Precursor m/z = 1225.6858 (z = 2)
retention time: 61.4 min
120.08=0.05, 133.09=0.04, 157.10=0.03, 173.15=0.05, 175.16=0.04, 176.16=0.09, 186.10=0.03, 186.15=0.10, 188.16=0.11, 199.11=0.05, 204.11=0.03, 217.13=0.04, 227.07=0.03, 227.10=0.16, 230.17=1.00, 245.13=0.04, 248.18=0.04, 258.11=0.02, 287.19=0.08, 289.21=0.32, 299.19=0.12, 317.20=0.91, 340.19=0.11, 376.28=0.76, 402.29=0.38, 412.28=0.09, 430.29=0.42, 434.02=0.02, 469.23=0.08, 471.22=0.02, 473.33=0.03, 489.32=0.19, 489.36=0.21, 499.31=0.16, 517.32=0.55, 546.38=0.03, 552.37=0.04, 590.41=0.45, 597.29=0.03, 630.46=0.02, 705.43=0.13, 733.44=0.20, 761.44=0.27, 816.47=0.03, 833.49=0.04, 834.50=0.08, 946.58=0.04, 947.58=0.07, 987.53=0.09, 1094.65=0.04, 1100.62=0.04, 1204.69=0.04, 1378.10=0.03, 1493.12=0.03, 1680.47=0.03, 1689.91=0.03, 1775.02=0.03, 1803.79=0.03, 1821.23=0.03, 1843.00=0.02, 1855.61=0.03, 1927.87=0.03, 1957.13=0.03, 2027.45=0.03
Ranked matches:
1. [TMT6plex]-SISPFPELEQFLQDTIK[TMT6plex] | 0.99
Modifications: a TMT 6/10/11-plex tag on the N-terminus and a TMT 6/10/11-plex tag on K17
Molecular formula: C108[13C]8H182N22[15N]2O33
Cleavages seen: 12 of 16
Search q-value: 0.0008
Explained peaks: 120.08 (imm F) | 199.11 (int. PE-CO) | 217.13 (int. PF-CO) | 227.10 (int. PE) | 230.17 (tag ion) | 245.13 (int. PF) | 258.11 (int. EQ) | 289.21 (a1) | 317.20 (b1) | 340.19 (int. PEL) | 376.28 (y1) | 402.29 (a2) | 412.28 (b2-H2O) | 430.29 (b2) | 469.23 (int. PELE) | 471.22 (int. PFPE) | 489.32 (a3) | 489.36 (y2) | 499.31 (b3-H2O) | 517.32 (b3) | 590.41 (y3) | 597.29 (int. PELEQ) | 705.43 (y4) | 733.44 (a5) | 761.44 (b5) | 816.47 (y5-NH3) | 833.49 (y5) | 946.58 (y6) | 987.53 (b7) | 1100.62 (b8) | 1204.69 (y8-NH3)

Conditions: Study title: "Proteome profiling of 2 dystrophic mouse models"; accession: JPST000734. The sample was taken from Mus musculus. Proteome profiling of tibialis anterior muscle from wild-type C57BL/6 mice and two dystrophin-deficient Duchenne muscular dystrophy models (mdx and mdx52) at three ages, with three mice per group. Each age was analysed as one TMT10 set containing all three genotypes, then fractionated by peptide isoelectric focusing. Sample conditions: strain: C57BL/6 background; material: tibialis anterior muscle; health: mixed: healthy and Duchenne muscular dystrophy models; time: 80 weeks of age; multiplexed genotypes: wild type, mdx, mdx52 (3 mice each); fraction: IEF fraction 30. The protein sample was treated with trypsin for digestion. The measurements used Q Exactive as the mass spectrometer and HCD for fragmentation.